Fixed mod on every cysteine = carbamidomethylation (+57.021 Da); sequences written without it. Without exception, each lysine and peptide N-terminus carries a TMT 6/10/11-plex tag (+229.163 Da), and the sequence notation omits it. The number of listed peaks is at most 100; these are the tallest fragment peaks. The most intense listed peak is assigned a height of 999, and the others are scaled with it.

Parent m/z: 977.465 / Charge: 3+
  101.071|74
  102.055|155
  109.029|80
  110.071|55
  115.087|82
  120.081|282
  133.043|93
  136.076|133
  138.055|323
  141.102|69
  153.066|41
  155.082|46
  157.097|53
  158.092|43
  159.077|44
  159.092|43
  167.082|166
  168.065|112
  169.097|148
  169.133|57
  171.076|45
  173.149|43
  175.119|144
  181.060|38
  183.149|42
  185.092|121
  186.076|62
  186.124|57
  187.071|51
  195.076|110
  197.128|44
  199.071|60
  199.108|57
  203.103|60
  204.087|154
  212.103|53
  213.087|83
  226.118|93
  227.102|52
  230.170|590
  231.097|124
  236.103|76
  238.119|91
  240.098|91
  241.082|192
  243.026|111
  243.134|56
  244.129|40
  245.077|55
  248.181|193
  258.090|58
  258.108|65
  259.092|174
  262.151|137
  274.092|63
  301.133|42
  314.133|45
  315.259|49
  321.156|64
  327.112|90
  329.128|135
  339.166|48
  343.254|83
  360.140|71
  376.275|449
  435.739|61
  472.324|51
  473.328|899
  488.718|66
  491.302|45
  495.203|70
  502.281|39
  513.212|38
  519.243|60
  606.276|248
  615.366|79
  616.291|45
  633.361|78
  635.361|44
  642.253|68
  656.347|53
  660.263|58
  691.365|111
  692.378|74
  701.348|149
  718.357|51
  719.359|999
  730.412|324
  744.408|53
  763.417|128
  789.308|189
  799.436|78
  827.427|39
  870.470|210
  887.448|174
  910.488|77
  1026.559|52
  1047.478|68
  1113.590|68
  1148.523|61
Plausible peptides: {"CESIPACTTEELVSGVAS(ph)PCPK": 0.99}
Modified residues: phosphorylation on S18; Formula: C114[13C]8H203N28[15N]2O44PS3; Bond coverage: 10 of 21; Neutral mass: 2929.373 Da
Peak assignments: y1 = 376.275, y2 = 473.328, y3 = 633.361, y4 = 730.412, b2 = 519.243, b3 = 606.276, b4 = 719.359, b6 = 887.448, b7 = 1047.478, b8 = 1148.523, y5-H3PO4 = 799.436, y6-H3PO4 = 870.470, y6-H3PO4++ = 435.739, y8-H3PO4 = 1026.559, y9-H3PO4 = 1113.590, b4-H2O = 701.348, a4 = 691.365, internal VSG-H2O = 226.118, internal VSG = 244.129, internal PAC = 329.128, internal TEE = 360.140, internal PACTTE = 660.263, imm. E = 102.055, imm. C(cam) = 133.043, intact tag = 230.170, a4 13C = 692.378

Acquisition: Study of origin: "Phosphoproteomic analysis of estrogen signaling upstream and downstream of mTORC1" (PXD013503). Taxon: Homo sapiens. Conditions of this sample: strain: MCF-7; material: cells; mixed conditions: estrogen; estrogen plus rapamycin. The data come from Q Exactive.